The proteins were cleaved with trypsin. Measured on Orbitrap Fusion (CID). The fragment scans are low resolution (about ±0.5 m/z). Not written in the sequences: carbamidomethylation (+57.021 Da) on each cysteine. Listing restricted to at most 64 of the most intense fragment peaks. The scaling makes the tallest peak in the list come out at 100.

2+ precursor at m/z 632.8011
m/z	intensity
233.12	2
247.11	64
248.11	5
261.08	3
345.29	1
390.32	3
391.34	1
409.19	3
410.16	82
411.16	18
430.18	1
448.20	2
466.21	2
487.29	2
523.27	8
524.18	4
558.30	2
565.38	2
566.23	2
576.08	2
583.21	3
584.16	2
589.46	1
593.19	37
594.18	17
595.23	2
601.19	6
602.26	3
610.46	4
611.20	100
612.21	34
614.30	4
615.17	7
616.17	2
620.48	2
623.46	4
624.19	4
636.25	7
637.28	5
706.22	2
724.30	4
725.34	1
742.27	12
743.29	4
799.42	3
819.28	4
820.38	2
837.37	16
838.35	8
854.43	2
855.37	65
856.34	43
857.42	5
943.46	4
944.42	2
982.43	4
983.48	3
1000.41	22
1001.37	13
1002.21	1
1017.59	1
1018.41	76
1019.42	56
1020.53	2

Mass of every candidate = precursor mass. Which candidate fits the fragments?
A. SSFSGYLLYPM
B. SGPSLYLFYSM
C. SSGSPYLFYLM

Answer: A (SSFSGYLLYPM).

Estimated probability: 99%
Marked peaks:
y2: 247.11
b4: 409.19
y3: 410.16
y3 isotope: 411.16
b5-H2O: 448.20
b5: 466.21
y4: 523.27
a6: 601.19
b6-H2O: 611.20
b6-H2O isotope: 612.21
y5: 636.25
b7-H2O: 724.30
b7-H2O isotope: 725.34
b7: 742.27
b7 isotope: 743.29
y6: 799.42
b8-H2O: 837.37
b8: 855.37
y7: 856.34
y7 isotope: 857.42
y8: 943.46
y8 isotope: 944.42
b9-H2O: 1000.41
b9-H2O isotope: 1001.37
b9: 1018.41
b9 isotope: 1019.42